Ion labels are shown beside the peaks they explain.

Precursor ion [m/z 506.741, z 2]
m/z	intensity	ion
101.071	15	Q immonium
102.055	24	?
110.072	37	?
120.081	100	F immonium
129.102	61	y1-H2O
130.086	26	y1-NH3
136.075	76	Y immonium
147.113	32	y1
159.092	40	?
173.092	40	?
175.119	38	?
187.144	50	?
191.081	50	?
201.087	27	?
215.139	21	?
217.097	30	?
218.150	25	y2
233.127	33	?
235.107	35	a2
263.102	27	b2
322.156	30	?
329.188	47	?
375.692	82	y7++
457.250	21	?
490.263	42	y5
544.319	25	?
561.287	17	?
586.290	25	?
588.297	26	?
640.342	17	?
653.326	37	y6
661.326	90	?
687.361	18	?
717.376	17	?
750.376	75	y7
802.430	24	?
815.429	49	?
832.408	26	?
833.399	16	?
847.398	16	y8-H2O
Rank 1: FDPYSQGAK
Match confidence: high
Competing matches: -
Modified residues: none
Chemical formula: C46H65N11O15
Calculated mass: 1011.4662 Da
Explained intensity: 44%
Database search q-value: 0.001
Measured neutral mass: 1011.467 Da

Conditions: The enzyme used for digestion was trypsin. Instrument: Q Exactive HF (fragmentation by HCD).